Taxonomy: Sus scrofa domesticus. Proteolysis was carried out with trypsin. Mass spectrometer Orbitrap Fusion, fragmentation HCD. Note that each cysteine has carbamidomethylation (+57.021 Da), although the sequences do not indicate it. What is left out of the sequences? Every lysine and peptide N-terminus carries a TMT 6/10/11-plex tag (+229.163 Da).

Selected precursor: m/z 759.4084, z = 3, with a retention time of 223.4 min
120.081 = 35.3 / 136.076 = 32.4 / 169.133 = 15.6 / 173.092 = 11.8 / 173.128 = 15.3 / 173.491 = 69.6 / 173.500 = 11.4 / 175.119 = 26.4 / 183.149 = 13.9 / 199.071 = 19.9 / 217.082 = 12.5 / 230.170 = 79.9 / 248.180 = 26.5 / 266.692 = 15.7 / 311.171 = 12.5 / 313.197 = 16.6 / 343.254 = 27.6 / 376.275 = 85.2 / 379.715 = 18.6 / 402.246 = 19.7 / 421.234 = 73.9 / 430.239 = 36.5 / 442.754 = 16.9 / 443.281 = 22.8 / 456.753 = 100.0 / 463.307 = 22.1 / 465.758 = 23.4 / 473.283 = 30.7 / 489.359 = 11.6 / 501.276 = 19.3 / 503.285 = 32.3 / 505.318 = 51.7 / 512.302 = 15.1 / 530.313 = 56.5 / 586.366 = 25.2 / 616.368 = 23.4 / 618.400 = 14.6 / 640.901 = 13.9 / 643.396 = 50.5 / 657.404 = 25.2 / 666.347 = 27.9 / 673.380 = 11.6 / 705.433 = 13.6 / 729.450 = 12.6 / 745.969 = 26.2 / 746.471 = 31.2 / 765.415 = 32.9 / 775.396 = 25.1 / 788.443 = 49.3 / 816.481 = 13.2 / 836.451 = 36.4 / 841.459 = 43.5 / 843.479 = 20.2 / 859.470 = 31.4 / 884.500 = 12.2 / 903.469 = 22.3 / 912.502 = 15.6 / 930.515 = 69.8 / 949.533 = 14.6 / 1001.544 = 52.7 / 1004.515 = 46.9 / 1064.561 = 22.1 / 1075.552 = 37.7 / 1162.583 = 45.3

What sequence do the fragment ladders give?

The precursor ion at m/z 759.4084 carries charge 3+, so its neutral mass is 2275.203 Da.

y series read C-terminus first; origin at water plus a proton (19.018):
y1 175.119: +156.101 = R
y3 402.246: +227.127 = tentatively A + R, or L/I + N, or Q + V, order unknown
y4 473.283: +71.037 = A
y5 586.366: +113.083 = L/I
y6 657.404: +71.038 = A
y7 788.443: +131.039 = M
y8 903.469: +115.026 = D
y9 1004.515: +101.046 = T
y10 1075.552: +71.037 = A
y11 1162.583: +87.031 = S
From the last y ion to the intact peptide (MH+): 1113.63 = a gap, left open

Reading the b ions from the N-terminus, with a proton (1.007) as the start:
b ion 443.281: +442.274 = tentatively G + R, or N + V, after taking off the terminal +229.16, order unknown
b ion 530.313: +87.032 = S
b ion 643.396: +113.083 = L/I
b ion 859.470: +216.074 = tentatively D + T, or E + S, order unknown
b ion 930.515: +71.045 = A
b ion 1001.544: +71.029 = A

Across the two ladders, b 1001.544 to the complement of y 1162.583: 113.09 = L/I

Result: {442.274}SL{216.074}AALSATDMALA{227.127}R, incomplete where a mass is shown. Any L could be I.

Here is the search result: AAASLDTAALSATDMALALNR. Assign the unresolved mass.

The gap of 442.274 is [+229.1629]-AAA, calculated 442.274.
The gap of 216.074 is DT, calculated 216.075.
The gap of 227.127 is LN, calculated 227.127.
Its calculated mass is 2275.204 Da, and the precursor gives 2275.203.

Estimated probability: 99%
Fragment ions: 175.119 = y1, 402.246 = y3, 473.283 = y4, 586.366 = y5, 657.404 = y6, 788.443 = y7, 903.469 = y8, 1004.515 = y9, 1075.552 = y10, 1162.583 = y11, 443.281 = b3, 530.313 = b4, 643.396 = b5, 859.470 = b7, 930.515 = b8, 1001.544 = b9, 512.302 = b4-H2O, 841.459 = b7-H2O, 912.502 = b8-H2O, 230.170 = tag ion